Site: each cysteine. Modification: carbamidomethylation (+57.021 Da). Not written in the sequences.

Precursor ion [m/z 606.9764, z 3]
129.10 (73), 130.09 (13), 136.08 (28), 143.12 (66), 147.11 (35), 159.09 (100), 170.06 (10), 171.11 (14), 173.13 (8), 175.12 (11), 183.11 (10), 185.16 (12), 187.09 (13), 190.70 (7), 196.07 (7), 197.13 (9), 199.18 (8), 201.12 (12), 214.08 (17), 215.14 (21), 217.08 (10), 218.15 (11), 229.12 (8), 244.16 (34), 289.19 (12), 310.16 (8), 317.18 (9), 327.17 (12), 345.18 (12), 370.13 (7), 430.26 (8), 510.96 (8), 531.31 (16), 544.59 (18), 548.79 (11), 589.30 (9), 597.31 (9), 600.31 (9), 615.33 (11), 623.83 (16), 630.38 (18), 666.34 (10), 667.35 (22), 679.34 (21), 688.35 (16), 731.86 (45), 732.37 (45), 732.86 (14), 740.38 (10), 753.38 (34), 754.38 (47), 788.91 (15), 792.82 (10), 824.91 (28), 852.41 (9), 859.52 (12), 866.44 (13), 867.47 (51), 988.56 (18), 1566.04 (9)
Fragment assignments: 147.11 = y(1), 218.15 = y(2), 289.19 = y(3), 531.31 = y(5), 630.38 = y(6), 859.52 = y(8), 430.26 = y(8)^2+, 988.56 = y(9), 623.83 = y(11)^2+, 688.35 = y(12)^2+, 731.86 = y(13)^2+, 824.91 = y(14)^2+, 171.11 = b(2), 129.10 = y(1)-H2O, 130.09 = y(1)-NH3, 201.12 = y(2)-NH3, 679.34 = y(12)-H2O^2+, 143.12 = a(2), 217.08 = internal SE, 159.09 = Imm-W, 732.37 = y(13)^2+ 13C
Candidates:
1. GLWSEEEETKVIEAAK: 99%
Mods: none; Calculated mass: 1817.9047 Da; Error: +1.5 ppm; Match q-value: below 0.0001; Source protein: Pyruvate dehydrogenase E1 component subunit alpha (BATR1942_05060, A0ABN3Z841); Observed mass: 1817.907 Da; Order not shown by the fragments: G1-L2, T9-K10, I12-E13

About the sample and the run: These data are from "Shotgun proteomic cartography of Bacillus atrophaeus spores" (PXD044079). The specimen is from Bacillus atrophaeus ATCC 9372. The enzyme used for digestion was trypsin. Data were collected on Q Exactive HF.